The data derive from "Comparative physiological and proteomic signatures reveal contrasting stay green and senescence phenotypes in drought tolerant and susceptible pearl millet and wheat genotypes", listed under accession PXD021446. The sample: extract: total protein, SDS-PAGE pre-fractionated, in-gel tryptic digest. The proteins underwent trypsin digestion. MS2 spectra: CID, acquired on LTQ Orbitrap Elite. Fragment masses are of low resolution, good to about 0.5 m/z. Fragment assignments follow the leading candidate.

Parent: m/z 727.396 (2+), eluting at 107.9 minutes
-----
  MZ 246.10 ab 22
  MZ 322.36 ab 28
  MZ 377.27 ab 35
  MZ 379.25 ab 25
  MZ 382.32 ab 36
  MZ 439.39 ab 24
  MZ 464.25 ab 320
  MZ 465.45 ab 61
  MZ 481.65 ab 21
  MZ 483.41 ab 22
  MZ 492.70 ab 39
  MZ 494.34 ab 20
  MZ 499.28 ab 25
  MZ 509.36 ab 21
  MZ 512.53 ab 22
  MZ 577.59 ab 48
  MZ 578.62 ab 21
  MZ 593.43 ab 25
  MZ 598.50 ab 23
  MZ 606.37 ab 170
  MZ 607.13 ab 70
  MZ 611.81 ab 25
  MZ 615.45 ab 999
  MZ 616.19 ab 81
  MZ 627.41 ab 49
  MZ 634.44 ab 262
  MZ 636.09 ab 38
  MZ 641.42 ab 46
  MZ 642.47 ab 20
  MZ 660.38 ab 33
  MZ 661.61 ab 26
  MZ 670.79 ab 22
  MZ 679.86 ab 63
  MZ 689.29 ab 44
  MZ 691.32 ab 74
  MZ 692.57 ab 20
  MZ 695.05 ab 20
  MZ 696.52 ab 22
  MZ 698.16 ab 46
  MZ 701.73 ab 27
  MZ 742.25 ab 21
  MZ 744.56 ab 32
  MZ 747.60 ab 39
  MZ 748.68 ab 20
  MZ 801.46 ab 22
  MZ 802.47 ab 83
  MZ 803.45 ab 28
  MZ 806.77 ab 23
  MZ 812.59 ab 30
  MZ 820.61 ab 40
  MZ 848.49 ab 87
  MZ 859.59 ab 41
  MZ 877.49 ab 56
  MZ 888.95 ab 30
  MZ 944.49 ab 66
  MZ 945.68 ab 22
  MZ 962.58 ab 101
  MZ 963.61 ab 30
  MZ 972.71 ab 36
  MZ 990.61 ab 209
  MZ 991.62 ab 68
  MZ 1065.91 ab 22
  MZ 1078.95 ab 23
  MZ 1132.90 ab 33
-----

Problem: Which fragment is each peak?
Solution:
ion	m/z
b3	322.36
y3	377.27
b4	379.25
y4	464.25
y4 iso1	465.45
b6	606.37
y12 2+	615.45
y6	634.44
b8-H2O	802.47
b8	820.61
y8	848.49
b9-H2O	859.59
b9	877.49
y9-H2O	944.49
y9-H2O iso1	945.68
y9	962.58
y9 iso1	963.61
b10-H2O	972.71
b10	990.61
b10 iso1	991.62

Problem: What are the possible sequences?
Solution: (pyro)-QLPGLNTLGISMAR
Confidence: 99%

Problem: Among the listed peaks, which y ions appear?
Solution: y3, y4, y6, y8, y9 and y12.

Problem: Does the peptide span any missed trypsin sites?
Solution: There are none.